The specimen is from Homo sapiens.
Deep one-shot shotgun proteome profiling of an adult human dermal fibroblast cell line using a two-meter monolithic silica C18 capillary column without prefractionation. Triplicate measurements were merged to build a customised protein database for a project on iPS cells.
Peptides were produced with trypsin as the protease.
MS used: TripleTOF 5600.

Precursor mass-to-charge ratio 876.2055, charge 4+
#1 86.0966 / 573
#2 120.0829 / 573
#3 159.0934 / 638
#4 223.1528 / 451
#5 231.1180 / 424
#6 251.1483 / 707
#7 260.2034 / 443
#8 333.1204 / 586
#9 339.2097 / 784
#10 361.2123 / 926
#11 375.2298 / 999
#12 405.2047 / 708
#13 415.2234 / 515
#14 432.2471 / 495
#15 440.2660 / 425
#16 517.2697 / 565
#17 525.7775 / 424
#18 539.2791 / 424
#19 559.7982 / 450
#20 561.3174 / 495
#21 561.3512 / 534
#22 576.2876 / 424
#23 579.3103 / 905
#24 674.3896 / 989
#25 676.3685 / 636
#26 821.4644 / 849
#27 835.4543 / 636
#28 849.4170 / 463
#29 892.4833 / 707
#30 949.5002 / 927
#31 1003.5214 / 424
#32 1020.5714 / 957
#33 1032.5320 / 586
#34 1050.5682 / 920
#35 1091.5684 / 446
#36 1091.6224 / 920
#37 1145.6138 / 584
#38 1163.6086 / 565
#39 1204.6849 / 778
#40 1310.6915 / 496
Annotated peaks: y2 +IK (260.20); y3 +D (375.23); y5 +WI (674.39); y6 +F (821.46); y7 +A (892.48); y8 +Q (1020.57); y9 +A (1091.57); y10 +L (1204.68); b2 +HL (251.15); b7 (835.45); b8 +N (949.50); b9^2+ +T (525.78); b10 +I (1163.61); y8-17 (1003.52); b5-18 (561.32); b9-18 (1032.53); b9-17^2+ (517.27); b10-18 (1145.61); a2 (223.15); immonium L/I (86.10); immonium F (120.08); immonium W (159.09)
Top hit: HLQTVQQNTIYTC[+57.0215]ATPLQEALAQAFWIDIK
Assignment confidence: highly likely, 90%
Formula: C158H245N41O47S
Monoisotopic mass: 3500.7762 Da
Mass error: +4.8 ppm
Share of listed intensity explained: 56%
Source protein: Kynurenine--oxoglutarate transaminase 3 (KYAT3, Q6YP21)